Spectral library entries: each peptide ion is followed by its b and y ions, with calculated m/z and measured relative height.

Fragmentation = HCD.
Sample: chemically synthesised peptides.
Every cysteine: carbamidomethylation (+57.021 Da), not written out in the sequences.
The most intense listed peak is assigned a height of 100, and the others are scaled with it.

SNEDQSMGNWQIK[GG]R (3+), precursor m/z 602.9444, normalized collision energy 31
175.119,51 [y1]
202.082,71 [b2]
265.674,6 [y3 2+]
331.125,24 [b3]
417.257,59 [y2]
422.743,20 [y5 2+]
446.152,9 [b4]
479.764,5 [y6 2+]
508.275,11 [y7 2+]
530.341,100 [y3]
573.795,12 [y8 2+]
574.210,6 [b5]
617.311,14 [y9 2+]
658.399,92 [y4]
661.242,7 [b6]
681.341,8 [y10 2+]
738.854,11 [y11 2+]
803.376,11 [y12 2+]
844.479,43 [y5]
958.522,16 [y6]
1015.543,55 [y7]
1146.584,13 [y8]
1233.616,9 [y9]

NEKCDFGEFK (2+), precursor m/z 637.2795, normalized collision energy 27
147.113,43 [y1]
244.093,32 [b2]
294.181,52 [y2]
480.245,14 [y4]
515.737,56 [y8 2+]
580.258,33 [y9 2+]
627.314,37 [y5]
647.245,37 [b5]
742.341,30 [y6]
902.371,100 [y7]
980.378,30 [b8]
1030.466,58 [y8]
1127.446,12 [b9]

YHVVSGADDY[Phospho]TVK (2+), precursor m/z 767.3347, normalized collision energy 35
147.113,7 [y1]
246.181,4 [y2]
301.130,100 [b2]
347.229,5 [y3]
400.198,45 [b3]
499.266,3 [b4]
590.259,11 [y4]
685.803,4 [y12 2+]
705.286,9 [y5]
820.312,4 [y6]
891.350,3 [y7]
944.411,2 [b9]
948.371,8 [y8]
1035.403,18 [y9]
1134.471,21 [y10]
1233.540,15 [y11]

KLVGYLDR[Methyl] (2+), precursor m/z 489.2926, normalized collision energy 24
189.135,20 [y1]
242.186,17 [b2]
304.162,2 [y2]
341.255,12 [b3]
398.276,2 [b4]
417.246,6 [y3]
561.340,3 [b5]
580.309,8 [y4]
637.330,50 [y5]
736.399,100 [y6]
789.451,14 [b7]
849.483,52 [y7]

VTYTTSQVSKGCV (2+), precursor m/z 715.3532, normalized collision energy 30
118.086,5 [y1]
201.123,56 [b2]
278.117,20 [y2]
335.138,14 [y3]
364.187,7 [b3]
463.233,34 [y4]
465.234,24 [b4]
550.265,100 [y5]
566.282,49 [b5]
615.295,10 [y11 2+]
649.334,57 [y6]
653.314,40 [b6]
656.814,14 [b12 2+]
777.392,30 [y7]
781.373,95 [b7]
864.424,94 [y8]
880.441,41 [b8]
965.472,72 [y9]
967.473,100 [b9]
1066.520,66 [y10]
1152.589,7 [b11]
1229.583,45 [y11]
1312.620,4 [b12]
1330.631,9 [y12]

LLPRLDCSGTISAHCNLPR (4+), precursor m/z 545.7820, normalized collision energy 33
175.119,5 [y1]
227.175,8 [b2]
272.172,4 [y2]
385.256,1 [y3]
398.698,9 [y6 2+]
434.216,3 [y7 2+]
477.732,10 [y8 2+]
499.299,5 [y4]
534.274,6 [y9 2+]
584.798,2 [y10 2+]
613.309,3 [y11 2+]
651.984,100 [y17 3+]
656.825,2 [y12 2+]
659.329,15 [y5]
689.679,5 [y18 3+]
736.840,1 [y13 2+]
761.396,2 [b14 2+]
794.354,1 [y14 2+]
796.388,12 [y6]
867.425,6 [y7]
954.457,13 [y8]

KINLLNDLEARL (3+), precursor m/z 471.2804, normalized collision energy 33
132.102,6 [y1]
242.186,3 [b2]
288.203,3 [y2]
291.702,1 [b5 2+]
301.187,2 [y5 2+]
356.229,8 [b3]
359.240,47 [y3]
406.237,3 [b7 2+]
469.313,34 [b4]
472.264,7 [y8 2+]
488.283,100 [y4]
582.397,14 [b5]
601.367,20 [y5]
696.440,3 [b6]
716.394,12 [y6]
811.467,25 [b7]
830.437,11 [y7]

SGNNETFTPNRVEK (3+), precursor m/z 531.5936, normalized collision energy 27
145.061,35 [b2]
147.113,9 [y1]
259.104,10 [b3]
276.155,3 [y2]
371.714,39 [y6 2+]
373.147,7 [b4]
375.224,2 [y3]
422.238,34 [y7 2+]
495.772,39 [y8 2+]
502.189,7 [b5]
546.296,100 [y9 2+]
603.237,2 [b6]
610.817,54 [y10 2+]
645.368,2 [y5]
667.839,72 [y11 2+]
724.860,63 [y12 2+]
742.421,34 [y6]
750.305,2 [b7]
753.371,36 [y13 2+]
843.468,9 [y7]
990.537,4 [y8]
1091.584,3 [y9]

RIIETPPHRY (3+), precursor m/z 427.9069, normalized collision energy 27
238.124,2 [y3 2+]
256.663,4 [b4 2+]
270.192,5 [b2]
286.651,13 [y4 2+]
307.187,3 [b5 2+]
335.177,92 [y5 2+]
338.182,4 [y2]
383.277,20 [b3]
385.701,6 [y6 2+]
475.241,16 [y3]
512.319,59 [b4]
572.294,100 [y4]
613.367,61 [b5]
669.347,31 [y5]
770.394,2 [y6]

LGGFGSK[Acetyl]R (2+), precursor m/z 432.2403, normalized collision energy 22
171.113,30 [b2]
175.119,3 [y1]
228.134,21 [b3]
318.677,9 [y5 2+]
345.224,4 [y2]
375.203,9 [b4]
375.698,9 [y7 2+]
489.278,100 [y4]
636.346,20 [y5]
693.368,56 [y6]
750.389,86 [y7]

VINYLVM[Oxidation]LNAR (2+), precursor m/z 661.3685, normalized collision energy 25
175.119,7 [y1]
213.160,42 [b2]
246.156,11 [y2]
327.203,45 [b3]
360.199,21 [y3]
416.739,3 [y7 2+]
473.283,17 [y4]
490.266,38 [b4]
498.271,6 [y8 2+]
555.292,22 [y9 2+]
603.350,14 [b5]
611.834,6 [y10 2+]
620.318,48 [y5]
702.419,4 [b6]
719.387,100 [y6]
832.471,69 [y7]
849.454,3 [b7]
962.538,3 [b8]
995.534,40 [y8]
1109.577,72 [y9]
1222.661,2 [y10]

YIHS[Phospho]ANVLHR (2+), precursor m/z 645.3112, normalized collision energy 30
175.119,27 [y1]
277.155,6 [b2]
312.178,16 [y2]
414.214,35 [b3]
425.262,18 [y3]
507.237,100 [y8 2+]
524.330,9 [y4]
563.779,13 [y9 2+]
638.373,15 [y5]
709.410,20 [y6]
766.292,5 [b6]
865.360,6 [b7]
876.409,26 [y7]
1013.468,5 [y8]